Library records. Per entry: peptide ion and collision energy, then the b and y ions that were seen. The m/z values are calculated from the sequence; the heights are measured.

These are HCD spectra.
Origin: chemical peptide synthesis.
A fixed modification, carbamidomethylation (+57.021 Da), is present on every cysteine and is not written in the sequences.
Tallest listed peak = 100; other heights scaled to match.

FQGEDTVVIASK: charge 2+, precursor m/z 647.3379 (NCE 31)
147.113	86	y1
234.145	95	y2
276.134	73	b2
305.182	33	y3
333.156	18	b3
418.266	33	y4
462.198	2	b4
509.774	3	y10²⁺
517.334	16	y5
573.804	1	y11²⁺
616.403	7	y6
717.451	15	y7
832.477	14	y8
876.410	3	b8
961.520	12	y9
989.494	2	b9
1018.542	100	y10
1146.600	1	y11

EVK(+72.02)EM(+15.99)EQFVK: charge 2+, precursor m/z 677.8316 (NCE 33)
147.113	83	y1
229.118	13	b2
246.181	27	y2
393.250	42	y3
429.234	23	b3
521.308	27	y4
563.776	38	y8²⁺
650.351	32	y5
797.386	63	y6
926.429	100	y7
1126.545	47	y8

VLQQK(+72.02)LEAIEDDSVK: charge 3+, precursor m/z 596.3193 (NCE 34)
147.113	30	y1
213.160	13	b2
246.181	13	y2
333.213	20	y3
335.200	17	b5²⁺
341.218	16	b3
391.742	3	b6²⁺
403.201	6	y7²⁺
448.240	22	y4
469.277	18	b4
563.267	42	y5
669.393	58	b5
692.310	100	y6
782.477	21	b6
805.394	57	y7
876.431	60	y8
911.520	11	b7
982.557	11	b8
1005.474	30	y9
1118.558	8	y10

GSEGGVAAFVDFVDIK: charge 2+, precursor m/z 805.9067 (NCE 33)
145.061	16	b2
147.113	42	y1
260.197	41	y2
274.103	15	b3
331.125	21	b4
375.224	38	y3
388.146	14	b5
474.292	21	y4
558.252	7	b7
621.361	36	y5
629.289	6	b8
736.388	39	y6
835.456	33	y7
982.524	57	y8
1053.562	66	y9
1124.599	100	y10
1223.667	16	y11
1280.688	13	y12
1337.710	14	y13

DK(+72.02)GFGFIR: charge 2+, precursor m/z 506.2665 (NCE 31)
175.119	14	y1
288.203	5	y2
289.134	1	b5²⁺
316.150	14	b2
320.184	1	y5²⁺
373.172	13	b3
435.271	3	y3
448.753	3	y7²⁺
492.293	23	y4
520.240	1	b4
577.262	1	b5
639.361	17	y5
696.383	100	y6
896.499	1	y7

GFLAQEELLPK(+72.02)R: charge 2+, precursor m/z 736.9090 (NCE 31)
175.119	32	y1
205.097	40	b2
318.181	44	b3
389.218	12	b4
472.288	100	y3
517.277	4	b5
542.803	2	y8²⁺
585.372	35	y4
646.320	2	b6
698.456	24	y5
708.398	7	y11²⁺
775.362	7	b7
827.499	30	y6
888.446	8	b8
956.541	39	y7
1001.530	2	b9
1084.600	34	y8
1155.637	29	y9
1268.721	5	y10
1298.699	1	b11

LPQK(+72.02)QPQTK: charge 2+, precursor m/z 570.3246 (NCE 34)
147.113	10	y1
211.144	7	b2
248.160	12	y2
334.192	1	b5²⁺
339.203	2	b3
376.219	2	y3
465.256	5	y7²⁺
473.272	42	y4
513.783	100	y8²⁺
539.319	4	b4
601.330	5	y5
667.377	10	b5
801.446	19	y6
892.489	2	b7
929.505	17	y7
1026.558	11	y8

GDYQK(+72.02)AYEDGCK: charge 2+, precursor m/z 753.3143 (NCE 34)
147.113	100	y1
173.056	19	b2
336.119	42	b3
364.165	35	y3
464.178	12	b4
664.294	12	b5

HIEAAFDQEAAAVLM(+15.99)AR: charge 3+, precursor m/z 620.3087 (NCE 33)
175.119	53	y1
226.119	4	b4²⁺
246.156	9	y2
251.150	23	b2
303.176	4	y5²⁺
335.171	10	b6²⁺
380.193	9	b3
392.685	20	b7²⁺
393.191	22	y3
451.230	23	b4
456.714	13	b8²⁺
506.276	64	y4
521.235	48	b9²⁺
522.267	100	b5
556.754	15	b10²⁺
605.344	52	y5
669.330	81	y12²⁺
669.336	81	b6
676.381	69	y6
747.418	67	y7
784.362	58	b7
818.455	40	y8
912.421	49	b8
947.498	16	y9
1041.464	19	b9
1112.501	6	b10
1254.575	6	b12

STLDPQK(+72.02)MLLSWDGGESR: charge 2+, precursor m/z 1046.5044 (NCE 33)
175.119	40	y1
189.087	27	b2
262.151	15	y2
302.171	15	b3
417.198	14	b4
505.237	92	y5
620.263	22	y6
789.883	8	y13²⁺
806.343	38	y7
838.409	14	y14²⁺
842.425	17	b7
893.375	99	y8
973.466	11	b8
1006.459	76	y9
1119.543	66	y10
1250.583	100	y11
1450.699	63	y12
1578.758	20	y13
1675.811	56	y14

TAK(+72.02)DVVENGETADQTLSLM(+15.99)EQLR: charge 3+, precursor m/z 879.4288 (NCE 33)
173.092	14	b2
175.119	27	y1
187.108	3	b3²⁺
288.203	18	y2
373.208	30	b3
403.215	5	y6²⁺
416.262	16	y3
488.235	40	b4
493.743	2	b9²⁺
503.273	2	y8²⁺
545.304	25	y4
587.304	34	b5
686.372	26	b6
692.340	38	y5
805.424	29	y6
815.415	10	b7
892.456	100	y7
929.457	4	b8
986.479	8	b9
1005.540	41	y8
1106.587	28	y9
1115.521	4	b10
1234.646	13	y10
1349.673	16	y11
1420.710	6	y12
1521.758	5	y13